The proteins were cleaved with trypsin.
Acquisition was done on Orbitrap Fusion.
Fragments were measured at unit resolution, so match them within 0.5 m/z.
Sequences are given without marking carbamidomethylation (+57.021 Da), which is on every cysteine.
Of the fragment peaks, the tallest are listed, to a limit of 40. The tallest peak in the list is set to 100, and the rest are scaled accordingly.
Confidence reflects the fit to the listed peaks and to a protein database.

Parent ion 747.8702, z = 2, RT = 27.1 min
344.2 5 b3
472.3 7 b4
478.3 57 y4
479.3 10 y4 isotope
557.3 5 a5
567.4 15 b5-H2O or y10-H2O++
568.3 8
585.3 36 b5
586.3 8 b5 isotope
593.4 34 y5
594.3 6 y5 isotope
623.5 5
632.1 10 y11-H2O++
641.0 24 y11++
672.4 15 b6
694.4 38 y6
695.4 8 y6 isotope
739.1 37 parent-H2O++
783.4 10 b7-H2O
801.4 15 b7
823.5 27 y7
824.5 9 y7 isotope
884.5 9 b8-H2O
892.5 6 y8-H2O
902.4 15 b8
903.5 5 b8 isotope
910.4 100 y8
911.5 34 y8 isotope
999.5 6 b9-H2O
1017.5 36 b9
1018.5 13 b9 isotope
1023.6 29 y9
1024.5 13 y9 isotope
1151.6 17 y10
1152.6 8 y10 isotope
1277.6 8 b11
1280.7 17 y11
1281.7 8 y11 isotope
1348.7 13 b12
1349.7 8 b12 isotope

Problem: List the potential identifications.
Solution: TLEQLSETDPYAK
Reliability: 99%

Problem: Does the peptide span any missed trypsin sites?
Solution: No missed cleavages.

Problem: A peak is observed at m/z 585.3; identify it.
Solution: m/z 585.3, ion b5, the first 5 residues (TLEQL), charge 1+.

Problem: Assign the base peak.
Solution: Peak at m/z 910.4, assigned y8: the last 8 residues (SETDPYAK), charge 1+.